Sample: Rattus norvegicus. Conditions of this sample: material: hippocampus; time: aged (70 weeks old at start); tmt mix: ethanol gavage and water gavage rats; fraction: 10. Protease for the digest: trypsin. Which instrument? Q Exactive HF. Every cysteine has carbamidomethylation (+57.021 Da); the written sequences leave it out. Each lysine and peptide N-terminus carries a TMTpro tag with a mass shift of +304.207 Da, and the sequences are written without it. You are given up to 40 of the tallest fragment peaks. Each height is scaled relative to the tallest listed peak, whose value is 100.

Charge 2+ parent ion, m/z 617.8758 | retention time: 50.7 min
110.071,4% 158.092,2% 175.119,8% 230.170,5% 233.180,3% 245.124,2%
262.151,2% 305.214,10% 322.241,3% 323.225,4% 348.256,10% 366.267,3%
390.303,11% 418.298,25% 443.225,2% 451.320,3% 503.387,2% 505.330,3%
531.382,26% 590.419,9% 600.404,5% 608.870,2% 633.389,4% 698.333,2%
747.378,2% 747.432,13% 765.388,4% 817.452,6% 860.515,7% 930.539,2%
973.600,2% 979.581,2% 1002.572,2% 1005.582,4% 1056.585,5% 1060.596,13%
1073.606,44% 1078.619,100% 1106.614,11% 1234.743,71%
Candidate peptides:
- LSQNLISR [0.99]
Mods: only the fixed ones
Cleavages seen: 7 of 7
Organism: Rattus norvegicus
Neutral mass: 1233.737 Da
Stretches of unproven order: none
Fragment assignments: 175.119 y1, 262.151 y2, 817.452 y7, 418.298 b1, 505.330 b2, 633.389 b3, 747.432 b4, 860.515 b5, 973.600 b6, 158.092 y1-NH3, 245.124 y2-NH3, 390.303 a1, 608.870 prec-H2O^2+, 1234.743 prec, 305.214 tag ion